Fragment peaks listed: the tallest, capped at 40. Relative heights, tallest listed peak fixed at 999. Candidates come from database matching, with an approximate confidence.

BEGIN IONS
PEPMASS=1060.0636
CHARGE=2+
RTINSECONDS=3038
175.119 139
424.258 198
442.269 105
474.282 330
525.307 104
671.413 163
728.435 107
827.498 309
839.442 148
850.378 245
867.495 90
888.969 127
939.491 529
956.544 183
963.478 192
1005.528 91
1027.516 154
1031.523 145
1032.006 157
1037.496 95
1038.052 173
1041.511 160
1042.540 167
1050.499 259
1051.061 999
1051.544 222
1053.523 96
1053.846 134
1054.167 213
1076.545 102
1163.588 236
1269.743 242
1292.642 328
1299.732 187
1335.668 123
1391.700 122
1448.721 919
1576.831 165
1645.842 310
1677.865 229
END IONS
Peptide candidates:
- LQTVTKGVESLIC(+57.02)TDWIR (confidence 99%)
Modified residues: carbamidomethylation on C13 | Monoisotopic mass: 2118.1143 Da | Mass error: -0.8 ppm | Matched intensity: 75% | Precursor neutral mass: 2118.113 Da
Ion assignments: 175.119 -> y1, 474.282 -> y3, 850.378 -> y6, 963.478 -> y7, 1076.545 -> y8, 1163.588 -> y9, 1292.642 -> y10, 1391.700 -> y11, 1448.721 -> y12, 1576.831 -> y13, 1677.865 -> y14, 839.442 -> y14^2+, 888.969 -> y15^2+, 939.491 -> y16^2+, 442.269 -> b4, 671.413 -> b6, 728.435 -> b7, 827.498 -> b8, 956.544 -> b9, 1269.743 -> b12, 1645.842 -> b15, 424.258 -> b4-H2O, 525.307 -> b5-H2O, 1051.061 -> precursor-H2O^2+, 1051.544 -> precursor-NH3^2+

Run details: Fragmentation type: HCD. Source: synthetic peptides.